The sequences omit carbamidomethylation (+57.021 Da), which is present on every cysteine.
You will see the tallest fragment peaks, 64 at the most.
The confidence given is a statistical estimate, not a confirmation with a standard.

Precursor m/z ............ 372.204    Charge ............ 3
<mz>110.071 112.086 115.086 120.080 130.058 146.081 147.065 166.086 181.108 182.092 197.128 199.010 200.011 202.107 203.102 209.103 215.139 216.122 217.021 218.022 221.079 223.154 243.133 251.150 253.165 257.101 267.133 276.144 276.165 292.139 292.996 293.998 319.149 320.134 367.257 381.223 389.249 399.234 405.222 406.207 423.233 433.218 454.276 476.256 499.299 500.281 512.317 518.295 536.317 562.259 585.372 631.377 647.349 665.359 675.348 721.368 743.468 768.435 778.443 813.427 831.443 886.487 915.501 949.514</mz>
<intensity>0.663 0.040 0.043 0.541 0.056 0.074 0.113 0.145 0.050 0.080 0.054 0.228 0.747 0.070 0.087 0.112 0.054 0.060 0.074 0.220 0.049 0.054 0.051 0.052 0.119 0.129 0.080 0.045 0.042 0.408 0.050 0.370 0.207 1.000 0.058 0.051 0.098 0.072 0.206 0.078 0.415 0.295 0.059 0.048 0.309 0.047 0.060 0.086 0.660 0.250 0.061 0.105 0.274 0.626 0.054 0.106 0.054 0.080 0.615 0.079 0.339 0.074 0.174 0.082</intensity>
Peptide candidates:
1. QAHLELRTF | confident, 99%
Mods: none
Formula: C50H79N15O14
Monoisotopic mass: 1113.5931 Da
Explained intensity: 64%
Bond coverage: 7 of 8
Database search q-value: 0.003
Protein match: Cell division cycle 5-like protein (CDC5L, Q99459)
Position in protein: 744-752
Observed mass: 1113.590 Da
Residues whose order the peaks leave open: Q1-A2
Peak identities: y1 (166.086), y2 (267.133), y3 (423.233), y4 (536.317), y5 (665.359), y6 (778.443), y7 (915.501), b8 (949.514), y3-H2O (405.222), y3-NH3 (406.207), y5-H2O (647.349), b2-H2O (182.092), b3-H2O (319.149), b3-NH3 (320.134), b4-NH3 (433.218), b5-NH3 (562.259), b6-NH3 (675.348), b7-NH3 (831.443), int(AH-CO) (181.108), int(AH) (209.103), int(LE-CO) (215.139), int(HL-CO) (223.154), int(LE) (243.133), int(HL) (251.150), int(ELR-H2O) (381.223), int(ELR) (399.234), int(ELRT) (500.281), int(LELR) (512.317), immonium H (110.071), immonium R-NH3 (112.086), immonium F (120.080)

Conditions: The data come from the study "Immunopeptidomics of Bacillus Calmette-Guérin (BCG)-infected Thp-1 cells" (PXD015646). Experimental condition: organism: Homo sapiens infected with Mycobacterium bovis BCG; strain: THP-1; material: macrophage-like cells (PMA-differentiated); treatment: infection with BCG-GFP; extract: HLA class I-bound peptides (W6/32 immunoprecipitation); fraction: pooled even HPLC fractions. The spectra come from peptides that were not subjected to protease digestion. The peptides were measured on Orbitrap Fusion Lumos.